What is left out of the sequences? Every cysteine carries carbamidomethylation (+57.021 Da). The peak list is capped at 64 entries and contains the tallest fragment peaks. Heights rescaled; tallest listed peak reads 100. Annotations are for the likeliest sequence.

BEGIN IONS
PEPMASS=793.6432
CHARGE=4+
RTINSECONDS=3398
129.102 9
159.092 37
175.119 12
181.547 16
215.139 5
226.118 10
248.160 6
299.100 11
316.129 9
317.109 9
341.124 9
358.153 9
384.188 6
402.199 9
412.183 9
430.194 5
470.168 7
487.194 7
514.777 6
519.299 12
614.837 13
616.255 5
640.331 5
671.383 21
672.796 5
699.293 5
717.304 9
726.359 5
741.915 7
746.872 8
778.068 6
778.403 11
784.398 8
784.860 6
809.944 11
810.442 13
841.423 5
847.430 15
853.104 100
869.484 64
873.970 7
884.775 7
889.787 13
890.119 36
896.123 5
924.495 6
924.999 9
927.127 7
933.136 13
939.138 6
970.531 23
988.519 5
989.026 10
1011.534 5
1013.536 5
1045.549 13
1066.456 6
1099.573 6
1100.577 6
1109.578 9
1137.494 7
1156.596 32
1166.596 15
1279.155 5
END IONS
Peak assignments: {"y21^3": 853.104, "imm W": 159.092, "y19^2": 1166.596, "y17^2": 1045.549, "y13^2 M+1": 810.442, "y1": 175.119, "y13^2": 809.944, "y19^3 M+1": 778.403, "y16^2 M+1": 989.026, "b3": 358.153, "b3-17": 341.124, "y18^2": 1109.578, "y15^2 M+1": 924.999, "b4": 487.194, "y14^2": 873.970, "b4-17": 470.168, "y15^2": 924.495, "y18-18^2": 1100.577, "y19^3": 778.068, "y21^2": 1279.155, "y16^2": 988.519, "y9": 1013.536, "int. TAEQ": 430.194}
Peptide: GNWEQPQNQNQTQHK[+56.0262]QRPQATAEQIR (40%)
Neutral mass: 3170.544 Da

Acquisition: Organisms in this study: Escherichia coli and Homo sapiens. Proteolysis was carried out with trypsin. The peptide ions were fragmented by HCD; the mass spectrometer was Orbitrap Eclipse.